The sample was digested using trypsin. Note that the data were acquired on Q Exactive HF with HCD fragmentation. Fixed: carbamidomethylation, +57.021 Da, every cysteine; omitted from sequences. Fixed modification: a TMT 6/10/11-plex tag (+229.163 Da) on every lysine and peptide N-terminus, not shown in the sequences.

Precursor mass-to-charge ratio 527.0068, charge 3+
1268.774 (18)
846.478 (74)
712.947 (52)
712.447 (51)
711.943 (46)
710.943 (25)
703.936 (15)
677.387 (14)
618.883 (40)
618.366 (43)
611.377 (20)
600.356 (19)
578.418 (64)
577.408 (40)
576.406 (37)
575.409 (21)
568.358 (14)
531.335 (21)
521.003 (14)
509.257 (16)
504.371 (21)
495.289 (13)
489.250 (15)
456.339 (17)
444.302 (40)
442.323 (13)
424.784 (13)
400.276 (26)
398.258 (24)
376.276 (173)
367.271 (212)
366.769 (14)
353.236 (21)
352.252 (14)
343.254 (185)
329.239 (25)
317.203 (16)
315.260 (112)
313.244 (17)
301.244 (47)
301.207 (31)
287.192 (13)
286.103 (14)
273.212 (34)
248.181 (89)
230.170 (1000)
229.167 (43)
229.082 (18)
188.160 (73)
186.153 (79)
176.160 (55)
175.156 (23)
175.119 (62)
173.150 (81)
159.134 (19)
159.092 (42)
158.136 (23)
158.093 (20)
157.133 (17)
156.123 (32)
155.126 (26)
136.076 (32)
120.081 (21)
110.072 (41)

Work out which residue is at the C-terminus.
Lysine (K)

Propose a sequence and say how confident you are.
{"LTSSIDKK": "99%"}

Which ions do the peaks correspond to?
whole tag 230.17, a1 315.26, b1 343.25, y2^2+ 367.27, y1 376.28, y3^2+ 424.78, b2 444.30, precursor-18^3+ 521.00, b3 531.34, y6^2+ 568.36, b4-18 600.36, b4 618.37, y7^2+ 618.88, b6 846.48

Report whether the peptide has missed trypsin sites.
1 left uncut: after K7.

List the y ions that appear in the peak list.
y1, y2, y3, y6 and y7.